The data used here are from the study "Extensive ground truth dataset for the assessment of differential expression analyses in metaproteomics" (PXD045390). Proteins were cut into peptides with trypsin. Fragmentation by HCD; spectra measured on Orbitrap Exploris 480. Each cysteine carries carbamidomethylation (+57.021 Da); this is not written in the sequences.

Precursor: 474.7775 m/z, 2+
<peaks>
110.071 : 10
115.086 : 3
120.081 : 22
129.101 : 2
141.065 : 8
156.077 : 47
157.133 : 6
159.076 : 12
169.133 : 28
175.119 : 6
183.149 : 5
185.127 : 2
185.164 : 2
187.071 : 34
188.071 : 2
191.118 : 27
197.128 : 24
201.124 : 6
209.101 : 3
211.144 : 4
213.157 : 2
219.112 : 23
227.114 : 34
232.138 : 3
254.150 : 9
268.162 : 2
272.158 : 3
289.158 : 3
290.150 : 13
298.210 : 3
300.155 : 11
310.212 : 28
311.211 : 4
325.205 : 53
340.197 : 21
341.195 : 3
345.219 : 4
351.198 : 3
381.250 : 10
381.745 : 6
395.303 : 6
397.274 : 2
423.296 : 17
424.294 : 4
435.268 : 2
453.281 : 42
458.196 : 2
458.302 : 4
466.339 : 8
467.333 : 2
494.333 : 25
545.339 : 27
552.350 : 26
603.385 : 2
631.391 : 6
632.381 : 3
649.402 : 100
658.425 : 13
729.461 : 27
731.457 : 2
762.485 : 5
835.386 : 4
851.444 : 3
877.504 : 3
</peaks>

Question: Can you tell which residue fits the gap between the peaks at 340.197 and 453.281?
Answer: Delta = 113.084; match: leucine or isoleucine (L/I) (residue mass 113.084).

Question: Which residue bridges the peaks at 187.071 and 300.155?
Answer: Between the peaks lies a gap of 113.084, matching leucine or isoleucine (L/I), for which the residue mass is 113.084.

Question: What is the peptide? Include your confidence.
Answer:
  ADLPVLLAH (prob. 0.99)

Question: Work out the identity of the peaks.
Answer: 156.077 -> y1, 227.114 -> y2, 340.197 -> y3, 453.281 -> y4, 552.350 -> y5, 649.402 -> y6, 325.205 -> y6²⁺, 762.485 -> y7, 381.745 -> y7²⁺, 187.071 -> b2, 300.155 -> b3, 209.101 -> y2-H2O, 435.268 -> y4-H2O, 159.076 -> a2, 272.158 -> a3, 157.133 -> int(LA-CO), 169.133 -> int(PV-CO), 183.149 -> int(LP-CO), 185.127 -> int(LA), 185.164 -> int(VL-CO), 197.128 -> int(PV), 211.144 -> int(LP), 213.157 -> int(VL), 298.210 -> int(LLA), 310.212 -> int(LPV), 423.296 -> int(LPVL), 494.333 -> int(PVLLA), 110.071 -> immonium H